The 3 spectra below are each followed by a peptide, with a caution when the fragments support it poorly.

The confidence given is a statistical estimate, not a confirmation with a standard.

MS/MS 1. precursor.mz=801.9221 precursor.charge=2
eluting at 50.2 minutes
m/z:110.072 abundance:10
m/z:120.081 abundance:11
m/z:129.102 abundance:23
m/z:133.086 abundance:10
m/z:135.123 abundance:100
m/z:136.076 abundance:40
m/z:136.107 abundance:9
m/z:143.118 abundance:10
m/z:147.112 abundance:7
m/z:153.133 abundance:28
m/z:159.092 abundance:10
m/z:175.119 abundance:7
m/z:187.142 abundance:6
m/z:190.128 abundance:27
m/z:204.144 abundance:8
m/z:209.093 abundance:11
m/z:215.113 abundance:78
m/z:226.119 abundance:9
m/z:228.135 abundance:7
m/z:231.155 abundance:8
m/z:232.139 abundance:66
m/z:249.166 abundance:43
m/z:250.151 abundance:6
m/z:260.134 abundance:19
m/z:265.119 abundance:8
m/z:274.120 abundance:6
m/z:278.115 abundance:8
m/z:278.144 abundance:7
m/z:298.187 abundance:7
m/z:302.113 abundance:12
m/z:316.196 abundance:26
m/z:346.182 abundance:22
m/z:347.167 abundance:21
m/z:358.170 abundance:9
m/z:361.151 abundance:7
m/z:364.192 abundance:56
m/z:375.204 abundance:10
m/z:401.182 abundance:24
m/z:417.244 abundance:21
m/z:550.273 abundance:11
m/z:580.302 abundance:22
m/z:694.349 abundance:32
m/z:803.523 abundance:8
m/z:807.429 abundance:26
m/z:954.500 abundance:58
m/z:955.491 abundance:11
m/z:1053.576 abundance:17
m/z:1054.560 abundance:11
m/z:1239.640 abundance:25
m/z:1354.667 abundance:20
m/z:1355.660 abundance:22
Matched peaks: 153.13: y1; 316.20: y2; 417.24: y3; 580.30: y4; 694.35: y5; 807.43: y6; 954.50: y7; 1053.58: y8; 1239.64: y9; 1354.67: y10; 249.17: b2; 364.19: b3; 550.27: b4; 135.12: y1-H2O; 136.11: y1-NH3; 298.19: y2-H2O; 231.16: b2-H2O; 232.14: b2-NH3; 346.18: b3-H2O; 347.17: b3-NH3; 228.14: int. IN; 250.15: int. K[Label:13C(6)]D; 265.12: int. YT; 274.12: int. DW-CO; 278.12: int. NY; 302.11: int. DW; 375.20: int. FIN; 401.18: int. DWV; 120.08: imm F; 136.08: imm Y; 159.09: imm W; 1355.66: y10 13C
Sequence: NK[Label:13C(6)]DWVFINYTYK[Label:13C(6)], almost certain, 99%
Modified residues: a heavy SILAC label on K2 and a heavy SILAC label on K12
Share of listed intensity explained: 74%
Bonds covered: 10 of 11
Precursor neutral mass: 1601.830 Da

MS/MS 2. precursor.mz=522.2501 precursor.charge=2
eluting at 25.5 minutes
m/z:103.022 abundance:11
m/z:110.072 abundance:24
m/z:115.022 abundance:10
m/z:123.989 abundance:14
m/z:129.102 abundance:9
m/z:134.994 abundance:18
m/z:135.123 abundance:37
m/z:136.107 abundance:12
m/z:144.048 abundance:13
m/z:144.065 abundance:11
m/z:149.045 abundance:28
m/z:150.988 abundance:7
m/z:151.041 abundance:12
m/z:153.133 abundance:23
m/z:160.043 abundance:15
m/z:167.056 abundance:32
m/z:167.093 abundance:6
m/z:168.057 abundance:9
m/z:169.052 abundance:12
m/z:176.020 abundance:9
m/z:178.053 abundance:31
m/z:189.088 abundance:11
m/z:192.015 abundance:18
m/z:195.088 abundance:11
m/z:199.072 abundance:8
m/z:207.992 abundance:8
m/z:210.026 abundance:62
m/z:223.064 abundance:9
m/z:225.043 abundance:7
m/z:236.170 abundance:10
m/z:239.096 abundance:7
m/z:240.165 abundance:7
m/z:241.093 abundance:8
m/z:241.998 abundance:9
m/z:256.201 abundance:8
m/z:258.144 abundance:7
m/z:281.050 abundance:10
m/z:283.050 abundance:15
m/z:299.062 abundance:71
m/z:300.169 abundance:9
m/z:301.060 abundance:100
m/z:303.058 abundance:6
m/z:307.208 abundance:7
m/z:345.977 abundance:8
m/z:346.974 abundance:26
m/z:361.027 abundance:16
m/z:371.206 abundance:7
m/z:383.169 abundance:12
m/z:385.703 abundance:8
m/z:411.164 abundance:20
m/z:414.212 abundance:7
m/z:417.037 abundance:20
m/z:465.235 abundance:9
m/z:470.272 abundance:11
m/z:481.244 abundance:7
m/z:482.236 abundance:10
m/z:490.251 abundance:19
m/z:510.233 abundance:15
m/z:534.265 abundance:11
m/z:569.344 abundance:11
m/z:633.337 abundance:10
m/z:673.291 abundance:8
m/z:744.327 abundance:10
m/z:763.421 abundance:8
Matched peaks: 153.13: y1; 300.17: y2; 371.21: y3; 534.27: y4; 633.34: y5; 385.70: y6++; 414.21: y7++; 411.16: b4; 510.23: b5; 673.29: b6; 744.33: b7; 135.12: y1-H2O; 136.11: y1-NH3; 236.17: y2-CH4SO; 307.21: y3-CH4SO; 470.27: y4-CH4SO; 763.42: y7-CH4SO; 199.07: b2-H2O; 189.09: a2; 383.17: a4; 482.24: a5; 490.25: prec-CH4SO++; 110.07: imm H
Sequence: DTGHVYAM[Oxidation]K[Label:13C(6)], almost certain, 99%
Modified residues: oxidation on M8 and a heavy SILAC label on K9
Share of listed intensity explained: 30%
Bonds covered: 7 of 8
Precursor neutral mass: 1042.486 Da

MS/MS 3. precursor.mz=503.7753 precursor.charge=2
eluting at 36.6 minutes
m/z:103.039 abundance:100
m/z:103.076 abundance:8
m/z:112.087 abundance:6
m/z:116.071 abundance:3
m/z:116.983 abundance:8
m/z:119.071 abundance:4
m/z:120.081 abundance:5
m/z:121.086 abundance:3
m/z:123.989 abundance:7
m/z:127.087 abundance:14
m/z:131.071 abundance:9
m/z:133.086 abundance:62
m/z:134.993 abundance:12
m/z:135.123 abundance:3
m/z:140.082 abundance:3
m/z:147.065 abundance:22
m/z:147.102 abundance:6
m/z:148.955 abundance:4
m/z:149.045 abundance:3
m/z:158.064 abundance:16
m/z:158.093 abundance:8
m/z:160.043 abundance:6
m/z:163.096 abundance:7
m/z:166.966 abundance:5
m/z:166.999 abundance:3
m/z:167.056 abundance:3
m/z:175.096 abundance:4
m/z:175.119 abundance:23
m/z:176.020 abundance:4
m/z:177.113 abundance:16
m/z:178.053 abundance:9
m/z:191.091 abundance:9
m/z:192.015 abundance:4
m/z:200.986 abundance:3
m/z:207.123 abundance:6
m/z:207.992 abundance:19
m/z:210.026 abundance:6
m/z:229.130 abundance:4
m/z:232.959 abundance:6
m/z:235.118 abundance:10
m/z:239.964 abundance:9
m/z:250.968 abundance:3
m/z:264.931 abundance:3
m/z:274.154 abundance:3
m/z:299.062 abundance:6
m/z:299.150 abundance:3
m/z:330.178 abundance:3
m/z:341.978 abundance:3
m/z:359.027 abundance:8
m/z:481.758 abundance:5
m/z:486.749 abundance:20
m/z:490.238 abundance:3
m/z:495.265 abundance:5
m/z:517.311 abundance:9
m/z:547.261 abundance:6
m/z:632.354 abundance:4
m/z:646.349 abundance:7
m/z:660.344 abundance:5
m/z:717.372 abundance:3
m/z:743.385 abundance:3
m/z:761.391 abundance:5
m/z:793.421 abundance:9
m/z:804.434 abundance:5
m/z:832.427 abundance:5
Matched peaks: 175.12: y1; 517.31: y5; 646.35: y6; 793.42: y7; 490.24: b3; 547.26: b4; 660.34: b5; 761.39: b6; 832.43: b7; 158.09: y1-NH3; 229.13: y2-NH3; 330.18: y3-NH3; 743.39: b6-H2O; 804.43: a7; 495.27: prec-NH3++; 112.09: imm R-NH3; 120.08: imm F
Sequence: [Carbamidomethyl]-RFEGLTAR, more likely than not, 70%
Precursor neutral mass: 1005.536 Da

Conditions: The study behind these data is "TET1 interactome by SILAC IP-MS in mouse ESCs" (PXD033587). The specimen is from Mus musculus. Experimental condition: material: embryonic stem cells; silac mix: Tet1 FLAG IP (light) vs empty vector IP (heavy). Proteins were cut into peptides with trypsin. The spectra come from LTQ Orbitrap Velos, and fragmentation was by HCD.